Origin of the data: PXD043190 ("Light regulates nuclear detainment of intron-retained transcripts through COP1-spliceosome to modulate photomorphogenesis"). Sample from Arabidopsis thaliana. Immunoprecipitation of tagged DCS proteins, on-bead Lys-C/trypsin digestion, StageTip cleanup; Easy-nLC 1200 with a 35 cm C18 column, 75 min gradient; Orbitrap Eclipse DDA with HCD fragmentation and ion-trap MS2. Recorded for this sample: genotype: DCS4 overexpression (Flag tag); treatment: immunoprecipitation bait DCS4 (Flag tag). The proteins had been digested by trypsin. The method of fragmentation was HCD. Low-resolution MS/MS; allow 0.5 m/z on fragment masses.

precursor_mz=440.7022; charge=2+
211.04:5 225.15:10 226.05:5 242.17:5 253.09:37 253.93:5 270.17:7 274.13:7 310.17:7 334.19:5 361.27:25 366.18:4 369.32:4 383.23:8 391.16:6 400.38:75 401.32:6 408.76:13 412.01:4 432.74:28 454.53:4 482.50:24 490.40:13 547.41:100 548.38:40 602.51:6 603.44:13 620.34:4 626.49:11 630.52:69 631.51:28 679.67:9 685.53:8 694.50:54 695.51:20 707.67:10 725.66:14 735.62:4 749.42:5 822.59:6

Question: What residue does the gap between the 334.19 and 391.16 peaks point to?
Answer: gap=56.97; residue=glycine (G); residue mass=57.02

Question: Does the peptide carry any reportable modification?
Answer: Yes, oxidation on M2.

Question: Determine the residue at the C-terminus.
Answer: That is arginine (R).

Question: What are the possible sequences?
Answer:
1. WM(+15.99)GESVR - very high, 98%

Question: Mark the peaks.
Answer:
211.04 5 n/a
225.15 10 n/a
226.05 5 n/a
242.17 5 n/a
253.09 37 n/a
253.93 5 n/a
270.17 7 n/a
274.13 7 n/a
310.17 7 n/a
334.19 5 b(2)+
361.27 25 y(3)+
366.18 4 n/a
369.32 4 n/a
383.23 8 n/a
391.16 6 b(3)+
400.38 75 n/a
401.32 6 n/a
408.76 13 n/a
412.01 4 n/a
432.74 28 n/a
454.53 4 n/a
482.50 24 n/a
490.40 13 y(4)+
547.41 100 y(5)+
548.38 40 y(5)+ 13C
602.51 6 n/a
603.44 13 n/a
620.34 4 n/a
626.49 11 n/a
630.52 69 n/a
631.51 28 n/a
679.67 9 n/a
685.53 8 n/a
694.50 54 y(6)+
695.51 20 y(6)+ 13C
707.67 10 n/a
725.66 14 n/a
735.62 4 n/a
749.42 5 n/a
822.59 6 n/a

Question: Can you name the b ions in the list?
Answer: b2 and b3.